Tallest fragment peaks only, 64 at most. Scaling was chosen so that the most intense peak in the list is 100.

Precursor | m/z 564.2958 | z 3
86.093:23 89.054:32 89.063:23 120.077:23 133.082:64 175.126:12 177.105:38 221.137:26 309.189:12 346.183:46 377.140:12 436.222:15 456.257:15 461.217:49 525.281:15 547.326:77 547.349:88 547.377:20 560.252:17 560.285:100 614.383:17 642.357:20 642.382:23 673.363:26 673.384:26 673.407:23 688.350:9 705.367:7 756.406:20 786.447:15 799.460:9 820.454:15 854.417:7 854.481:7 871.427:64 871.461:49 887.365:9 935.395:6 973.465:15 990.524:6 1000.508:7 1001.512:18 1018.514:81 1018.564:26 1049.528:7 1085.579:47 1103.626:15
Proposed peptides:
1) RELGSVNDFIVDGNR [0.99]
Mods: none; Chemical formula: C71H115N23O25; Precursor mass error: +13.1 ppm; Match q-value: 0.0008; Taxon: Escherichia coli; Precursor neutral mass: 1689.866 Da
Explained peaks:
346.183	y3
436.222	b8++
456.257	b4
461.217	y4
525.281	b5-H2O
560.285	y5
642.357	b6
673.363	y6
756.406	b7
854.417	b8-NH3
871.427	b8
1018.514	b9

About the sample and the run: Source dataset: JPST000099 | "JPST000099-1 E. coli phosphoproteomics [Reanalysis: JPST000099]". The sample is from Escherichia coli. The sample: extract: phosphopeptide enrichment. Enzyme used for proteolysis: trypsin. Acquisition was done on TripleTOF 5600.